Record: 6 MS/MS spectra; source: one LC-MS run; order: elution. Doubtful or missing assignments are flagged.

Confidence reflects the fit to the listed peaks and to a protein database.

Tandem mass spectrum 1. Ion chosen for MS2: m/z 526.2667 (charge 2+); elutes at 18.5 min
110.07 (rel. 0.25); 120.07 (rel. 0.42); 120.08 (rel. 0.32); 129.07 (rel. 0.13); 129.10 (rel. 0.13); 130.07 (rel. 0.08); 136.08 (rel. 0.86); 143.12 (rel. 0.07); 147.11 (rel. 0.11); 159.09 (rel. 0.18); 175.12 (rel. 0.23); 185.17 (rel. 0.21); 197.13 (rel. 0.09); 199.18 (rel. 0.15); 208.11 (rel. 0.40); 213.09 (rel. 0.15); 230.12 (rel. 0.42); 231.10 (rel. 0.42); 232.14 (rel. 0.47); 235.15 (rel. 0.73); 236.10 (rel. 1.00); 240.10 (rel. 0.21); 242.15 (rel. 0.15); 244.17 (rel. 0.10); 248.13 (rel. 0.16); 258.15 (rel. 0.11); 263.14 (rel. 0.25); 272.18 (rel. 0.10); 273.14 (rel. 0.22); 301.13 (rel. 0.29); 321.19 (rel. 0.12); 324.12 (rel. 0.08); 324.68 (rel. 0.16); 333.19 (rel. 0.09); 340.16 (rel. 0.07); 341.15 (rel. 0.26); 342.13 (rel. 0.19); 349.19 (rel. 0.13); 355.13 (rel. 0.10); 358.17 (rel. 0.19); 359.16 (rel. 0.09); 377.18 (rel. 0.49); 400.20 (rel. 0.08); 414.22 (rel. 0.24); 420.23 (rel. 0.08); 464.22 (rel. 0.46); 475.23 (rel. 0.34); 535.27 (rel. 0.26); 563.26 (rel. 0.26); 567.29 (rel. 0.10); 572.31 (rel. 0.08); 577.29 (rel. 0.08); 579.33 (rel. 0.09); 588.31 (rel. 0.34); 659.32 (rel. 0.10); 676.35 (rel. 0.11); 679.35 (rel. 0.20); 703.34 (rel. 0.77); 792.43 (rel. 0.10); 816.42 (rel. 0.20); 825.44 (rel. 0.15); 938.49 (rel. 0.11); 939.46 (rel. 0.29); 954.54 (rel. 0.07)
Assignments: -
Proposed peptides: not identified
Observed mass: 1050.519 Da

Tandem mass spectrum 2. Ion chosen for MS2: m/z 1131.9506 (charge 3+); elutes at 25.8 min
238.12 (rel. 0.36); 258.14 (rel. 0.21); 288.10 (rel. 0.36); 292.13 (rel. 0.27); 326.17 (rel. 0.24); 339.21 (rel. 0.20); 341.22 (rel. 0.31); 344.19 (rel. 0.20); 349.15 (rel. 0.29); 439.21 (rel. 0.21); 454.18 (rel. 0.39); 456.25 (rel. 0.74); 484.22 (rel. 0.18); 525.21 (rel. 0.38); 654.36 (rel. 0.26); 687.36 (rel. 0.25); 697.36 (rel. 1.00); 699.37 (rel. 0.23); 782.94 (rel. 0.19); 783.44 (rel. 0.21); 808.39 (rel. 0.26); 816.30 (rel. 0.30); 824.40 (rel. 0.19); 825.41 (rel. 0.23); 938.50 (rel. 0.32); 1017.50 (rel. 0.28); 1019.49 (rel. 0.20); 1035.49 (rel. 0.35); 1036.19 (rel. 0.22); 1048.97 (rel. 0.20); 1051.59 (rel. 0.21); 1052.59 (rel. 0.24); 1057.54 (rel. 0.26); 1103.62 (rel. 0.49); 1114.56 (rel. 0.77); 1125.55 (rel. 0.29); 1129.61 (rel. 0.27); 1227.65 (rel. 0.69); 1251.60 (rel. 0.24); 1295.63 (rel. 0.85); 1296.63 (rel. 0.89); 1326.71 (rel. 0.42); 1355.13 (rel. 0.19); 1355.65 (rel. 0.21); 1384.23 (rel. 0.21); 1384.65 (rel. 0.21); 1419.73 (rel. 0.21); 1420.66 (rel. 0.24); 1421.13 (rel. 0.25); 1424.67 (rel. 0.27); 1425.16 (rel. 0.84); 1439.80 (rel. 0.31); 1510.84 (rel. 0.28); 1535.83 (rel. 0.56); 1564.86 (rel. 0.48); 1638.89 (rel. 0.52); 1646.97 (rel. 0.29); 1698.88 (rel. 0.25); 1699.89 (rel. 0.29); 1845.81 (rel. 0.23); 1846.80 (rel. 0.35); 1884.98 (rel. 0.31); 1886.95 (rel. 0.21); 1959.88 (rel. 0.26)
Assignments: 654.36 [y6], 1535.83 [y15], 1698.88 [y16 +Y], 1884.98 [y17 +W], 1384.23 [y26²⁺], 1419.73 [y27²⁺ +A], 344.19 [b3 +ELT], 326.17 [b3-H2O], 1699.89 [y16 isotope]
Proposed peptides:
1) ELTIVAGAVSN[+0.9840]QLLVWYPATALADNKPVAPDR | weak
2) ELTIVAGAVSNQ[+0.9840]LLVWYPATALADNKPVAPDR | very weak
3) ELTIVAGAVSNQLLVWYPATALADNKPVAPDR isolated at M+1 | very weak
Observed mass: 3392.830 Da

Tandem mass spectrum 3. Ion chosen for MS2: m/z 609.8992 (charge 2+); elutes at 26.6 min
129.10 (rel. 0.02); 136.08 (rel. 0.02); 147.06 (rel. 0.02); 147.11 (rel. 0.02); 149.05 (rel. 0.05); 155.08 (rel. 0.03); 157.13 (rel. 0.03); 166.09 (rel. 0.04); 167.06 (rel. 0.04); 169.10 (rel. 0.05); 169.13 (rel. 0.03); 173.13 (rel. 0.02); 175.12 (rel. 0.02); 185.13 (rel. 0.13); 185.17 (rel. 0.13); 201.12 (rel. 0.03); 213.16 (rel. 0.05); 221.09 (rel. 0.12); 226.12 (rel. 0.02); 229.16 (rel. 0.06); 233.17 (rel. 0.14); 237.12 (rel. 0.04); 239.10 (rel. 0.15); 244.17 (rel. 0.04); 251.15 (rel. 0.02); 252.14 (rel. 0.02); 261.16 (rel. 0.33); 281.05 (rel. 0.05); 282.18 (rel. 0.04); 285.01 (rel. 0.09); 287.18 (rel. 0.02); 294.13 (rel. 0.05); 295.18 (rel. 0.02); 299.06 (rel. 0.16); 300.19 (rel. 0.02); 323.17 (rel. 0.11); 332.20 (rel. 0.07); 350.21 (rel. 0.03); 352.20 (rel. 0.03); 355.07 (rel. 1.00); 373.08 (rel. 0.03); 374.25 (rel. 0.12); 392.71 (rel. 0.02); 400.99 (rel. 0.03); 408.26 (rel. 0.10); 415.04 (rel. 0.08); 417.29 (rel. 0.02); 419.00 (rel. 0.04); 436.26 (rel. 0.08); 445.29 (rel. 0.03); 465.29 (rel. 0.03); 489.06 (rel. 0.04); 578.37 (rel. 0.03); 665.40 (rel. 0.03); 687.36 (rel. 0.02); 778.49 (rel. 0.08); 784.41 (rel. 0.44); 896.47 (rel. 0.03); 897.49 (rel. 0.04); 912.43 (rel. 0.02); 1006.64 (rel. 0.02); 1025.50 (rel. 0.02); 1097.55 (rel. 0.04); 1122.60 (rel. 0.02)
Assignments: -
Proposed peptides: unidentified
Observed mass: 1217.784 Da

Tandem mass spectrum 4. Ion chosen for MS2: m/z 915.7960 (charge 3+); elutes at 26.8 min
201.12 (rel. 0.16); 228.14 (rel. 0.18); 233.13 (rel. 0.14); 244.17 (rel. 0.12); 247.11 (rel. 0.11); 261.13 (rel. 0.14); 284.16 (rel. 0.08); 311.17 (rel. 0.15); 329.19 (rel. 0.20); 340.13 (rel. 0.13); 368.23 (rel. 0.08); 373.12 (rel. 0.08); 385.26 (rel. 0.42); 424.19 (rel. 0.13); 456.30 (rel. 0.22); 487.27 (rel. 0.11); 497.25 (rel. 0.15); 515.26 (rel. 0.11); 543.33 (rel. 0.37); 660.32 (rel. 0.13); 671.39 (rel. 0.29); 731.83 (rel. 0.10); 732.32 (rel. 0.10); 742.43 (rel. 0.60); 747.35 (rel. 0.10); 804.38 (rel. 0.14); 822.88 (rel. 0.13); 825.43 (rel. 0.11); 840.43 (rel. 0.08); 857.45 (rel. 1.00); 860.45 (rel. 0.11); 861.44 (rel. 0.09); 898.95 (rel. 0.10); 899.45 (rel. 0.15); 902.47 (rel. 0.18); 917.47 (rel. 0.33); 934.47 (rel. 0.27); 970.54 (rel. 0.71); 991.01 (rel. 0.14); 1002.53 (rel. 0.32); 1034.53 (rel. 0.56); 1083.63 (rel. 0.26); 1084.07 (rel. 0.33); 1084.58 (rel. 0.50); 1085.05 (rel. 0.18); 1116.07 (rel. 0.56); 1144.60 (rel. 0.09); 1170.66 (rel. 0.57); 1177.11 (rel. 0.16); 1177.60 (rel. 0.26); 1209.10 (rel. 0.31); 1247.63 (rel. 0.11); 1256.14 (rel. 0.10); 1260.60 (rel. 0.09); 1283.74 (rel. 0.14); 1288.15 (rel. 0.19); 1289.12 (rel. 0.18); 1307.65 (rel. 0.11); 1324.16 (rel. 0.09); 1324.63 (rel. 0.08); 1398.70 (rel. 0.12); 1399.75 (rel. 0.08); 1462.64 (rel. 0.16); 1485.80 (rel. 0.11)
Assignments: 385.26 [y3 +PLR], 456.30 [y4 +A], 543.33 [y5 +S], 671.39 [y6 +Q], 742.43 [y7 +A], 857.45 [y8 +D], 970.54 [y9 +L], 1083.63 [y10 +L], 1170.66 [y11 +S], 1283.74 [y12 +I], 825.43 [y16²⁺], 898.95 [y17²⁺ +M[+15.9949]], 934.47 [y18²⁺ +A], 991.01 [y19²⁺ +L], 1034.53 [y20²⁺ +S], 1116.07 [y21²⁺ +Y], 1209.10 [y22²⁺ +W], 1288.15 [y24²⁺ +GT], 228.14 [b3 +VAG], 329.19 [b4 +T], 515.26 [b5 +W], 1462.64 [b14], 368.23 [y3-NH3], 840.43 [y8-NH3], 902.47 [y18-CH4SO²⁺], 1002.53 [y20-CH4SO²⁺], 1084.07 [y21-CH4SO²⁺], 1177.11 [y22-CH4SO²⁺], 1256.14 [y24-CH4SO²⁺], 311.17 [b4-H2O], 497.25 [b5-H2O], 660.32 [b6-H2O], 747.35 [b7-H2O], 487.27 [a5], 201.12 [internal SL], 899.45 [y17²⁺ isotope], 1084.58 [y21-CH4SO²⁺ isotope], 1177.60 [y22-CH4SO²⁺ isotope]
Proposed peptides:
1) VAGTWYSLAM[+15.9949]AASDISLLDAQSAPLR, carrying a sodium ion in place of a proton (+21.982 Da) at an undetermined site | strong
Protein: Beta-lactoglobulin (LGB, P02754)
Protein's organism: Bos taurus
Observed mass: 2744.366 Da

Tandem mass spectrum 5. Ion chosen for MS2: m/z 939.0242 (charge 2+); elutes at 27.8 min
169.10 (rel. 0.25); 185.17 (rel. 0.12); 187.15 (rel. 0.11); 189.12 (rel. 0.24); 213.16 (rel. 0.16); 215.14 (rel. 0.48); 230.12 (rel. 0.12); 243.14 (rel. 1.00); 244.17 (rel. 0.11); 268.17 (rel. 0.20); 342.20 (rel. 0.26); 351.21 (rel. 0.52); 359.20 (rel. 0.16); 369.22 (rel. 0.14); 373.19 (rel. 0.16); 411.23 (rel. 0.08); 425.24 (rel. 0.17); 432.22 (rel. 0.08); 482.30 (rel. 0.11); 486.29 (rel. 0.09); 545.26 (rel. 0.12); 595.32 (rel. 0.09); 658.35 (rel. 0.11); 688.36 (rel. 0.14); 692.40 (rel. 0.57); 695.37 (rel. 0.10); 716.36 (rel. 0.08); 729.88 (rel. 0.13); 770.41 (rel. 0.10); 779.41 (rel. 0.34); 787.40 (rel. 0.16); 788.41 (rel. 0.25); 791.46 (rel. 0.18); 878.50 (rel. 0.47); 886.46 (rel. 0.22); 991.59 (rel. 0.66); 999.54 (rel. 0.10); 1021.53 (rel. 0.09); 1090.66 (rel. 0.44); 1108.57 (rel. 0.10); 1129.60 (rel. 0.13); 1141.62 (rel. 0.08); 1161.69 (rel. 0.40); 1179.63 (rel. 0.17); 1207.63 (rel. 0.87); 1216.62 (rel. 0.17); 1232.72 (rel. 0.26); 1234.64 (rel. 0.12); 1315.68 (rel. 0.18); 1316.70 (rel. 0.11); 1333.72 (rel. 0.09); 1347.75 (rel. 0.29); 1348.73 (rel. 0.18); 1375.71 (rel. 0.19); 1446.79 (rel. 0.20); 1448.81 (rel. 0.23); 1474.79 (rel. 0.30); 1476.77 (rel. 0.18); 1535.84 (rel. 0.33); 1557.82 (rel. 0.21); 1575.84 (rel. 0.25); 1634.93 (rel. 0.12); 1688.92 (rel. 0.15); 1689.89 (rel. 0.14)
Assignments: -
Proposed peptides: no confident match
Observed mass: 1876.034 Da

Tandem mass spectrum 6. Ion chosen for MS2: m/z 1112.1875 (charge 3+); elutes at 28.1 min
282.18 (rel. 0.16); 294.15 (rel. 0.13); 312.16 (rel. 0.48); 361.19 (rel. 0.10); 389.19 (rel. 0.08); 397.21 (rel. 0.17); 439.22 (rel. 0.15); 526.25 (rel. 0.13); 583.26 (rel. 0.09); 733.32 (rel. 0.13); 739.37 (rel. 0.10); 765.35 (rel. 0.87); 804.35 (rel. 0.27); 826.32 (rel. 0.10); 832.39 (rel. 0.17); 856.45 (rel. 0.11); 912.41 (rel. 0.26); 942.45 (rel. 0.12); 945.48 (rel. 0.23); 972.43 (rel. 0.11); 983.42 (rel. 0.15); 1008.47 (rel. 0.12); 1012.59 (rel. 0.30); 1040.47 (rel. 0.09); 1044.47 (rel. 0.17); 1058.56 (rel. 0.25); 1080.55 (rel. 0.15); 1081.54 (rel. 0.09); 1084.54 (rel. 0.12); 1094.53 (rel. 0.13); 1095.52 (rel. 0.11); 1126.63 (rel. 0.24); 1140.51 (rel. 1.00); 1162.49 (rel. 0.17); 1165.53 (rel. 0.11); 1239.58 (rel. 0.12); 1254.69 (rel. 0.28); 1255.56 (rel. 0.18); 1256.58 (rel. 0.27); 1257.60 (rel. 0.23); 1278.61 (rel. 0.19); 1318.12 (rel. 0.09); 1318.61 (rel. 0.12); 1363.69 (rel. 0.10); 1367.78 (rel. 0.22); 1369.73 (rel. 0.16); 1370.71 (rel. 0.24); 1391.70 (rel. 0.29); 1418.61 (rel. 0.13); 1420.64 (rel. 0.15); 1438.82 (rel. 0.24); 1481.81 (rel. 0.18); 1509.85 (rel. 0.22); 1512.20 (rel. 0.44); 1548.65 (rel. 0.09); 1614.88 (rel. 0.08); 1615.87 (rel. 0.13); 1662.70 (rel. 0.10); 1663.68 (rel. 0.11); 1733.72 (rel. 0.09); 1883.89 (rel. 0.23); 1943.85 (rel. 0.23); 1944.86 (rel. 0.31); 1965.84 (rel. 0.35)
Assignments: 439.22 [y3 +YEK], 765.35 [y6 +PND], 912.41 [y7 +F], 1140.51 [y9 +PM], 1418.61 [y11 +YD], 1733.72 [y14 +ADE], 1943.85 [y16 +PL], 972.43 [y16²⁺], 1318.12 [y23²⁺], 1512.20 [y27²⁺], 1008.47 [y27³⁺], 312.16 [b3 +DPV], 1165.53 [b12], 1278.61 [b13 +L], 1391.70 [b14 +I], 294.15 [b3-H2O], 1363.69 [a14], 282.18 [internal PLA], 389.19 [internal PSGF], 397.21 [internal PLAD], 526.25 [internal PLADE], 1944.86 [y16 isotope]
Proposed peptides:
1) DPVPSGFSAGEVLIPLADEYDPMFPNDYEK with a sodium ion in place of a proton (+21.982 Da) (unlocalised) | weak
Observed mass: 3333.541 Da

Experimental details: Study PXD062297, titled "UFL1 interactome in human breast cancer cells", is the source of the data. The sample is from Homo sapiens. Recorded for this sample: strain: MDA-MB-231; material: cells; genotype: stable expression of Flag-UFL1; treatment: MG132; anti-Flag pull-down of Flag-UFL1; time: 6 h MG132; extract: anti-Flag immunoprecipitate, in-gel tryptic digest. The proteins had been digested by trypsin. Acquisition: HCD on Q Exactive.